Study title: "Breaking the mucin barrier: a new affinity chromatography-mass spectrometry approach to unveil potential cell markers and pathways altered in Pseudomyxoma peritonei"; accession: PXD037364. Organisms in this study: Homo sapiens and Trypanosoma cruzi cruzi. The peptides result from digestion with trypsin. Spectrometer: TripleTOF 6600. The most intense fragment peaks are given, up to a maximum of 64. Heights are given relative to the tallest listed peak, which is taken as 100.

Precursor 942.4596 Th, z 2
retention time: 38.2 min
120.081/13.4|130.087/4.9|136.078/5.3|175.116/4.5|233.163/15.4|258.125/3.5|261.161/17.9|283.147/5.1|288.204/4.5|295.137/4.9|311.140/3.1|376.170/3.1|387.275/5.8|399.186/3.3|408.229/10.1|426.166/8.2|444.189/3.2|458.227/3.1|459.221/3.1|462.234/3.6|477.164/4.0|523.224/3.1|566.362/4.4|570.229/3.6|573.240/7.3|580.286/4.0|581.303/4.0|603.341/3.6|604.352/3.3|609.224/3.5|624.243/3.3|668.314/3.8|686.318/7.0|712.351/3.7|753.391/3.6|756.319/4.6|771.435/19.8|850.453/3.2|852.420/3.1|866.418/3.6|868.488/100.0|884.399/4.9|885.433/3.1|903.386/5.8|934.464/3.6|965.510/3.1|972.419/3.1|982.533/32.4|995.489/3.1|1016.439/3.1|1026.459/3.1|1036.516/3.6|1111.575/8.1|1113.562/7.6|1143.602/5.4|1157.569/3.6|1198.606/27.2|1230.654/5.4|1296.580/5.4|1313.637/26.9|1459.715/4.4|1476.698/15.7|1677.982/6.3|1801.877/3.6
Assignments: 120.081 -> F immonium; 136.078 -> Y immonium; 175.116 -> y1; 233.163 -> a2; 261.161 -> b2; 288.204 -> y2; 311.140 -> internal FY; 387.275 -> y3; 408.229 -> b3; 426.166 -> internal FYD; 603.341 -> y5; 668.314 -> b5-H2O; 686.318 -> b5; 771.435 -> y7; 868.488 -> y8; 965.510 -> y9-NH3; 982.533 -> y9; 1016.439 -> b8; 1111.575 -> y10; 1198.606 -> y11; 1313.637 -> y12; 1476.698 -> y13
Match: IFFYDSENPPASEVLR
Match confidence: 99%
PTMs: none
Molecular formula: C87H126N20O27
Calculated mass: 1882.9101 Da
Matched intensity: 66%
Cleavages seen: 12 of 15
From protein: Serum paraoxonase/arylesterase 1 (PON1, P27169)
Location: 291-306
Species: Homo sapiens
Residues whose order the peaks leave open: I1-F2, P10-A11, S12-E13